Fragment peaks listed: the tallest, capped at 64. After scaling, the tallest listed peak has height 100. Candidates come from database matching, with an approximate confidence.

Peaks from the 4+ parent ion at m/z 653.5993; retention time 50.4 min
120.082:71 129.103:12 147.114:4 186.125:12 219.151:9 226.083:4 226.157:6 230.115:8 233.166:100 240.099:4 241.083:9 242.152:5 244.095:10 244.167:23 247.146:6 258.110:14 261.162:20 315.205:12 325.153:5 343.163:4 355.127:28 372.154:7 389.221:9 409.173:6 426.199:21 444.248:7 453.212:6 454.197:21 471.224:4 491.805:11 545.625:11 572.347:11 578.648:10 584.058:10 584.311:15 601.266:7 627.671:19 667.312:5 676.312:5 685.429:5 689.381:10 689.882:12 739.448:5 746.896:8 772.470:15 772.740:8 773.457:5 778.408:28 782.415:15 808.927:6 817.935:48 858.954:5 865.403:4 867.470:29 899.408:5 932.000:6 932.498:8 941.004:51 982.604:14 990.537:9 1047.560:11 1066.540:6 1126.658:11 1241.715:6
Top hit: FIQENVFVAANHN(+0.98)GSPLSIKEAPK (favoured, 65%); FIQENVFVAAN(+0.98)HNGSPLSIKEAPK (outside chance, 30%)
The fragments leave the site open.
From protein: Uridine 5'-monophosphate synthase (UMPS, P11172)
Position in protein: 200-223
Species: Homo sapiens
Neutral mass: 2610.368 Da
Peak labels (first sequence): 147.11 -> y1, 244.17 -> y2, 315.21 -> y3, 444.25 -> y4, 572.35 -> y5, 685.43 -> y6, 982.60 -> y9, 491.81 -> y9 2+, 1126.66 -> y11, 746.90 -> y14 2+, 782.42 -> y15 2+, 817.94 -> y16 2+, 545.63 -> y16 3+, 867.47 -> y17 2+, 578.65 -> y17 3+, 941.00 -> y18 2+, 627.67 -> y18 3+, 990.54 -> y19 2+, 1047.56 -> y20 2+, 261.16 -> b2, 389.22 -> b3, 129.10 -> y1-H2O, 226.16 -> y2-H2O, 808.93 -> y16-H2O 2+, 858.95 -> y17-NH3 2+, 932.00 -> y18-H2O 2+, 932.50 -> y18-NH3 2+, 233.17 -> a2, 219.15 -> VF-CO internal, 226.08 -> EN-H2O internal, 230.12 -> QE-CO internal, 240.10 -> QE-H2O internal, 242.15 -> IQ internal, 244.10 -> EN internal, 247.15 -> VF internal, 258.11 -> QE internal, 325.15 -> ENV-H2O internal, 343.16 -> ENV internal, 372.15 -> QEN internal, 471.22 -> QENV internal, 120.08 -> immonium F

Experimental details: organism=Homo sapiens. The digestion used trypsin. Note that fragmentation was by HCD.